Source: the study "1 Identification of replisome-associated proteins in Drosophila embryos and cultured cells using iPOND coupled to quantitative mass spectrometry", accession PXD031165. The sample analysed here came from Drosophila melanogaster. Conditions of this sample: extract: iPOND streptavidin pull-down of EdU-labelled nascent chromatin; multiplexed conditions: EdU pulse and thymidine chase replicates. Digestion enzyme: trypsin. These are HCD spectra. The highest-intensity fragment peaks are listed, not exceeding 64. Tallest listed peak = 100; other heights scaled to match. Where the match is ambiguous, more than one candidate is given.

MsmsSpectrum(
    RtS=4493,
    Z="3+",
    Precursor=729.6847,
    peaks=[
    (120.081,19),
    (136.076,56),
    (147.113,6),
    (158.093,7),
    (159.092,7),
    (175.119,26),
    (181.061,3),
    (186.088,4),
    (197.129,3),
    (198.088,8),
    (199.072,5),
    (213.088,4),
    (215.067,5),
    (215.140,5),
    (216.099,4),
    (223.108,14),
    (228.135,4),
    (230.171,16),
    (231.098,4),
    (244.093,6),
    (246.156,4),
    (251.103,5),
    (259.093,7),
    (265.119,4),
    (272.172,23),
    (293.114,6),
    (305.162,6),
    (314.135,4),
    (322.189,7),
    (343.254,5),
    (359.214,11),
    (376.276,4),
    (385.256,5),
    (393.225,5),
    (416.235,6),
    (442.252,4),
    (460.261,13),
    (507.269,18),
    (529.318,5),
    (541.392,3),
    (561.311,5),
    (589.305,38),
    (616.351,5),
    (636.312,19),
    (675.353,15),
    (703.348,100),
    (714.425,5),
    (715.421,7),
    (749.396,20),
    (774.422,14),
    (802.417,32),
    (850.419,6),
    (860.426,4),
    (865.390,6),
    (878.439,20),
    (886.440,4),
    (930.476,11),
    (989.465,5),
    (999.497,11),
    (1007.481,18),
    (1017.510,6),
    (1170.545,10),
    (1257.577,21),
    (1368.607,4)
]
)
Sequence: (tmt)-ETENVQSYEEIENAFR (99%)
Modified residues: a TMT 6/10/11-plex tag on the N-terminus
Elemental formula: C91[13C]4H144N23[15N]O35
Calculated mass: 2186.0330 Da
Mass error: -0.4 ppm
Share of listed intensity explained: 83%
Bond coverage: 15 of 15
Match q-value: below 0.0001
Protein's organism: Drosophila melanogaster
Observed mass: 2186.032 Da
Order not fixed by the main ion series: none
Fragment assignments: b4 = 703.348, imm. Y = 136.076, b3 = 589.305, b5 = 802.417, y1 = 175.119, y10 = 1257.577, y6 = 749.396, y7 = 878.439, imm. F = 120.081, y5 = 636.312, y8 = 1007.481, y4 = 507.269, tag ion = 230.171, a4 = 675.353, a5 = 774.422, int SY-CO = 223.108, b2 = 460.261, b6 = 930.476, b1 = 359.214, b7-H2O = 999.497, y9 = 1170.545, int QS-H2O = 198.088, y1-NH3 = 158.093, int EE = 259.093, y2 = 322.189, int YE = 293.114, y2-NH3 = 305.162, b7 = 1017.510, int EN = 244.093, y8-H2O = 989.465, a3 = 561.311, y3 = 393.225, int SY = 251.103, int NA = 186.088, y7-H2O = 860.426, y11-NH3 = 1368.607, int TE = 231.098, int VQ = 228.135, int YE-CO = 265.119, int QS = 216.099, int TE-H2O = 213.088, b2-H2O = 442.252